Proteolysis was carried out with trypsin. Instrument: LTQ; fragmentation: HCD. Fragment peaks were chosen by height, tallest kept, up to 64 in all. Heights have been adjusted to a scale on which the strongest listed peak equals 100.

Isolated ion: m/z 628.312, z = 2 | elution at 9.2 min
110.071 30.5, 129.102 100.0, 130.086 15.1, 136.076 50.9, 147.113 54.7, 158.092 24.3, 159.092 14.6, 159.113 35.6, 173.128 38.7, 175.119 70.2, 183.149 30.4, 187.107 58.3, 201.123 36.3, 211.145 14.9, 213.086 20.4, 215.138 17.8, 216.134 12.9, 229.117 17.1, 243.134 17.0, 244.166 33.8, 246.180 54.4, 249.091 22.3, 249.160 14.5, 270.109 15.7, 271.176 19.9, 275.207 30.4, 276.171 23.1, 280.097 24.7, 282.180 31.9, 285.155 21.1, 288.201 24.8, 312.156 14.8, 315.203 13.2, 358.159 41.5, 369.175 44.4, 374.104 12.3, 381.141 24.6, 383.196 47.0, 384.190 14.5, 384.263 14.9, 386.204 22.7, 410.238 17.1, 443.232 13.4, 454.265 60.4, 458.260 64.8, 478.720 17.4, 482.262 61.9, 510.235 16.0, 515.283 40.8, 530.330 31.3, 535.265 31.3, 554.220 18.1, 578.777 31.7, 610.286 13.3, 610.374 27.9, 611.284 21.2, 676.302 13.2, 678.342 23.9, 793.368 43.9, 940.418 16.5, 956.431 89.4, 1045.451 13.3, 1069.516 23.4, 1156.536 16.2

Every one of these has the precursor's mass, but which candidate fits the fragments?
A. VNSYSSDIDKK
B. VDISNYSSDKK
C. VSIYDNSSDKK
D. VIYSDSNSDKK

VSIYDNSSDKK, option C. Number of matched b and y ions: 4 for A, 4 for B, 11 for C and 6 for D.

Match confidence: 99%
Assigned peaks:
147.113: y1
275.207: y2
678.342: y6
793.368: y7
956.431: y8
478.720: y8^2
1069.516: y9
535.265: y9^2
1156.536: y10
578.777: y10^2
187.107: b2
129.102: y1-H2O
130.086: y1-NH3
282.180: b3-H2O
159.113: a2
136.076: immonium Y